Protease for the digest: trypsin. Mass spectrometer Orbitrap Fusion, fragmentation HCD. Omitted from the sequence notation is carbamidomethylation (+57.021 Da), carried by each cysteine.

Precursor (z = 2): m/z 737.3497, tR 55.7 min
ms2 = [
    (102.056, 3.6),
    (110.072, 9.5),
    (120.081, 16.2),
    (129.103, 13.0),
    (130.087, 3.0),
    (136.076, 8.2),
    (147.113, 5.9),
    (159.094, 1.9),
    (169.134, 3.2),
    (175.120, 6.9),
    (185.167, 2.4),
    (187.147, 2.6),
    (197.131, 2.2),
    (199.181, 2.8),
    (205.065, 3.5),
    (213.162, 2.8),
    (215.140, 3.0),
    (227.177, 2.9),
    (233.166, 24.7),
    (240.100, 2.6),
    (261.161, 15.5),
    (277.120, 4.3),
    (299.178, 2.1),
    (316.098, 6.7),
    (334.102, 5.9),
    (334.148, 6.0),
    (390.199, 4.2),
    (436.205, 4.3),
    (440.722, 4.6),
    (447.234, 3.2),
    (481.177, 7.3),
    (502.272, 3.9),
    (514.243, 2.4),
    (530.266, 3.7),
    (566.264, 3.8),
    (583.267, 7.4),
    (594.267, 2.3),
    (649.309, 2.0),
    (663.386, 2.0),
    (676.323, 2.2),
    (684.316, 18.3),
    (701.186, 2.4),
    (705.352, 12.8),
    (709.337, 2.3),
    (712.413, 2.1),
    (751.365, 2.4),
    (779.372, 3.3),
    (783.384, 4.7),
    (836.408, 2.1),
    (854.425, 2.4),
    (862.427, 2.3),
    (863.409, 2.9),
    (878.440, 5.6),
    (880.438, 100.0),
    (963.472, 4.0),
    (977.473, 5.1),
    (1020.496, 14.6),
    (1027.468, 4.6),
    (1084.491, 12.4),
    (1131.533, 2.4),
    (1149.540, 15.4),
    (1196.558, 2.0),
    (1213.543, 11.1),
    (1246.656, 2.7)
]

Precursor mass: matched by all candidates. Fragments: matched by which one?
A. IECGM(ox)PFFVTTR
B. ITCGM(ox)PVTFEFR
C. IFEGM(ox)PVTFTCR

C, sequence IFEGM(ox)PVTFTCR. How many b and y ions does each candidate match? 1 for A, 2 for B and 14 for C.

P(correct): 0.99
Fragment assignments: 102.06 is E immonium, 120.08 is F immonium, 169.13 is internal PV-CO, 175.12 is y1, 197.13 is internal PV, 205.07 is internal GM(ox), 233.17 is a2, 261.16 is b2, 277.12 is internal FE, 390.20 is b3, 436.21 is y3, 440.72 is y7^2, 481.18 is internal FEGM(ox), 514.24 is y8^2, 530.27 is b5-CH4SO, 566.26 is a5, 583.27 is y4, 594.27 is b5, 684.32 is y5, 705.35 is prec-CH4SO^2, 783.38 is y6, 862.43 is y7-H2O, 863.41 is y7-NH3, 880.44 is y7, 963.47 is y8-CH4SO, 1020.50 is b9-H2O, 1027.47 is y8, 1084.49 is y9, 1149.54 is y10-CH4SO, 1213.54 is y10